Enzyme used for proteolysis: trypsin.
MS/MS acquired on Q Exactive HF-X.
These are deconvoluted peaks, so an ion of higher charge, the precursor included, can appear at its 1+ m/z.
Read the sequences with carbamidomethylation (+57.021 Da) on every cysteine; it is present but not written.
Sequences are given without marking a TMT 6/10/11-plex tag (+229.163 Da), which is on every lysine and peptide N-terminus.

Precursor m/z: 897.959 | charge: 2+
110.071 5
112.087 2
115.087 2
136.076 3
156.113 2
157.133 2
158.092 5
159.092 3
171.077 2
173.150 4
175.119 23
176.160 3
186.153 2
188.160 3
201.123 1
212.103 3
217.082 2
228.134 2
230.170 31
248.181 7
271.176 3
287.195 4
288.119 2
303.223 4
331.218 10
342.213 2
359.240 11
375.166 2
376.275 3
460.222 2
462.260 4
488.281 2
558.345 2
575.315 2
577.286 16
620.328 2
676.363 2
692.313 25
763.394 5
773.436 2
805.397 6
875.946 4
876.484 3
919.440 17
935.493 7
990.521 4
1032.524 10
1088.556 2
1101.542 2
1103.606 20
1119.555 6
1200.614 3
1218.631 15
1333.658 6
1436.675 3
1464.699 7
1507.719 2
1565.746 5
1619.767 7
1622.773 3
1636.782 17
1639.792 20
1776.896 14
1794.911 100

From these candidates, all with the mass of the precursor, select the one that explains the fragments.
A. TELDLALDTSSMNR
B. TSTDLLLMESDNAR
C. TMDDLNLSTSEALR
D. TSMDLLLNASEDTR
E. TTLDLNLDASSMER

C: TMDDLNLSTSEALR.

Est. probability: 0.99
Peak labels:
- 1794.911: precursor
- 230.170: intact tag
- 692.313: b4
- 175.119: y1
- 1103.606: y10
- 919.440: b6
- 577.286: b3
- 1218.631: y11
- 359.240: y3
- 331.218: b1
- 1032.524: b7
- 1464.699: y13
- 1119.555: b8
- 805.397: b5
- 1333.658: y12
- 158.092: y1-NH3
- 763.394: y7
- 303.223: a1
- 990.521: y9
- 462.260: b2
- 271.176: y2-NH3
- 876.484: y8
- 1436.675: b11
- 1200.614: y11-H2O
- 1507.719: b12
- 676.363: y6
- 1101.542: b8-H2O
- 342.213: y3-NH3
- 112.087: imm R-NH3
- 575.315: y5
- 228.134: int(LN)
- 288.119: int(SEA)
- 488.281: y4
- 217.082: int(SE)
- 201.123: int(LS)